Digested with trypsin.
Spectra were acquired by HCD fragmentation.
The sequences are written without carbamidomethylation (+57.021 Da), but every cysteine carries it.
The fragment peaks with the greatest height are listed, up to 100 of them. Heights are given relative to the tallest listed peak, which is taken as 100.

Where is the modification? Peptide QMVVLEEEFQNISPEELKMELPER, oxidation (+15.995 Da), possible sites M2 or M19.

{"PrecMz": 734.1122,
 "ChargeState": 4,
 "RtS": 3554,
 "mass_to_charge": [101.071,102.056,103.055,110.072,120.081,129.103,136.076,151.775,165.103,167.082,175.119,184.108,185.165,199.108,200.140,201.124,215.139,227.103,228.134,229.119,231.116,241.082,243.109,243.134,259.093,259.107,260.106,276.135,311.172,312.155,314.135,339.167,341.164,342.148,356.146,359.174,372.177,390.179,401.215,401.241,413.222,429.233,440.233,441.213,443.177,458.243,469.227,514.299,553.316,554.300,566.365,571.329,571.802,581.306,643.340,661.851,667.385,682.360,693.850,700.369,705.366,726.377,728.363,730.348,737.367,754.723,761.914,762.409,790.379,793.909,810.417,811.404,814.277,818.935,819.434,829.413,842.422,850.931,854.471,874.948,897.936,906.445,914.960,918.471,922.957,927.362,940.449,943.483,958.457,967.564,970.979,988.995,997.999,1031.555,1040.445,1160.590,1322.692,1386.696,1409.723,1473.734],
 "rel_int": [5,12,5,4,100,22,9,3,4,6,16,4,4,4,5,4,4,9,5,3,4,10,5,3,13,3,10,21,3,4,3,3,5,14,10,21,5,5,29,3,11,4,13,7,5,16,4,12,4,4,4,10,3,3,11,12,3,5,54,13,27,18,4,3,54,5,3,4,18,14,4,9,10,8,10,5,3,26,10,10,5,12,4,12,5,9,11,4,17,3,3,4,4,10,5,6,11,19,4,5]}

The assignment to M19 agrees with y11++ at 693.850, y12++ at 737.367 and y14++ at 850.931, while the assignment to M2 does not. Assigned site M19: QMVVLEEEFQNISPEELKM[+15.9949]ELPER.

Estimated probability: 99%
Fragment matches:
175.119: y1
401.215: y3
514.299: y4
643.340: y5
790.379: y6
918.471: y7
1031.555: y8
1160.590: y9
1386.696: y11
693.850: y11++
1473.734: y12
737.367: y12++
793.909: y13++
850.931: y14++
914.960: y15++
260.106: b2
359.174: b3
458.243: b4
571.329: b5
700.369: b6
829.413: b7
958.457: b8
726.377: y6-CH4SO
854.471: y7-CH4SO
967.564: y8-CH4SO
571.802: y9-H2O++
1322.692: y11-CH4SO
661.851: y11-CH4SO++
1409.723: y12-CH4SO
705.366: y12-CH4SO++
728.363: y12-H2O++
761.914: y13-CH4SO++
818.935: y14-CH4SO++
842.422: y14-NH3++
906.445: y15-NH3++
341.164: b3-H2O
342.148: b3-NH3
440.233: b4-H2O
441.213: b4-NH3
553.316: b5-H2O
554.300: b5-NH3
682.360: b6-H2O
811.404: b7-H2O
940.449: b8-H2O
101.071: a1
199.108: internal PE-CO
200.140: internal NI-CO
201.124: internal IS
215.139: internal LE-CO
227.103: internal PE
228.134: internal NI
231.116: internal MV
241.082: internal EE-H2O
243.109: internal QN
243.134: internal LE
259.093: internal EE
276.135: internal FQ
314.135: internal SPE
356.146: internal PEE
372.177: internal LEE
390.179: internal FQN
443.177: internal SPEE
469.227: internal PEEL
102.056: imm E
120.081: imm F
762.409: y13-CH4SO++ 13C
819.434: y14-CH4SO++ 13C